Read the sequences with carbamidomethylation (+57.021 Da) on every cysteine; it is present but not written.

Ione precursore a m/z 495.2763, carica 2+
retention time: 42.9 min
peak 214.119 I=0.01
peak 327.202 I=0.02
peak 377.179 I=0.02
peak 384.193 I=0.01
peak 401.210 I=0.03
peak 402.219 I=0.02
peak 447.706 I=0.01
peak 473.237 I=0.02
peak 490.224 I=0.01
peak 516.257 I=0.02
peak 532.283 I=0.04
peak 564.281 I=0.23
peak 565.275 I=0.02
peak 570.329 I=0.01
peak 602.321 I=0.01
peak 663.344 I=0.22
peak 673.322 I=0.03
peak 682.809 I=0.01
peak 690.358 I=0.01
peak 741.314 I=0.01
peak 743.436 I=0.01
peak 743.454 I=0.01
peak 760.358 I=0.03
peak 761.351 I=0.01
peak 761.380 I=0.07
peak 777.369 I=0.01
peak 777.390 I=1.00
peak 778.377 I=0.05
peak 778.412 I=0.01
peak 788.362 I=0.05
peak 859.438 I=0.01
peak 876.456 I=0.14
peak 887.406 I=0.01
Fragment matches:
* 401.210 = y(3)+
* 564.281 = y(4)+
* 663.344 = y(5)+
* 777.390 = y(6)+
* 876.456 = y(7)+
* 327.202 = b(3)+
* 384.193 = y(3)-NH3+
* 760.358 = y(6)-NH3+
* 859.438 = y(7)-NH3+
* 214.119 = internal VN
* 377.179 = internal NVY
Putative peptide: IVNVYRPE
Match confidence: confident, 99%
Calculated monoisotopic mass: 988.5342 Da
Intensity explained: 78%
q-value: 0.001
Peptide ends: one end was not made by the enzyme

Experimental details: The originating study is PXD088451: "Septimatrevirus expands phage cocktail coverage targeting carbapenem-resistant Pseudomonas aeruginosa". Digestion protease: trypsin. Spectra were acquired on timsTOF HT.